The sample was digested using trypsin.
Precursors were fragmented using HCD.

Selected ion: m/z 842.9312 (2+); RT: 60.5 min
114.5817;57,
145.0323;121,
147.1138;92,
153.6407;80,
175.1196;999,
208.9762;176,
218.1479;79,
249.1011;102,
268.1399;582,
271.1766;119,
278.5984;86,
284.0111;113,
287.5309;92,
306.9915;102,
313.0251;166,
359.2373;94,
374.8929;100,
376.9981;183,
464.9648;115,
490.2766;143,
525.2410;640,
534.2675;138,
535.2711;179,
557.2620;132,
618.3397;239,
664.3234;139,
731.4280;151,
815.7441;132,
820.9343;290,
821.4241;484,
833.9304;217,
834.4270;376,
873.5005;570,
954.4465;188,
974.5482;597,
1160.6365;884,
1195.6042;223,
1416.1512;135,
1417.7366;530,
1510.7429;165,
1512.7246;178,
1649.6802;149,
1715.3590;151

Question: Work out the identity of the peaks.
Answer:
y_1 +R 175.1196
y_3 +AI 359.2373
y_4 +M 490.2766
y_5 +Q 618.3397
y_6 +I 731.4280
y_8 +AA 873.5005
y_9 +T 974.5482
y_10 +W 1160.6365
y_12 +QE 1417.7366
b_2 +[-17.0265]-QR 268.1399
b_4 +QE 525.2410
b_8 954.4465
b_9^2 +I 534.2675
b_10 +Q 1195.6042
b_13 +MAI 1510.7429
y_2-NH3 271.1766
precursor-H2O^2 833.9304
precursor-NH3^2 834.4270

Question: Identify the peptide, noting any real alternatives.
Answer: [-17.0265]-QRQEWTAAIQMAIR (99%)

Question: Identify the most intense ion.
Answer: The ion y_1 gives the peak at m/z 175.1196; it corresponds to the last residue (R), charge 1+.

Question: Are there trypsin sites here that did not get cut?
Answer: The missed-cleavage count is 1, with no cut after R2.

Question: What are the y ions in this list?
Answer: y1, y3, y4, y5, y6, y8, y9, y10 and y12.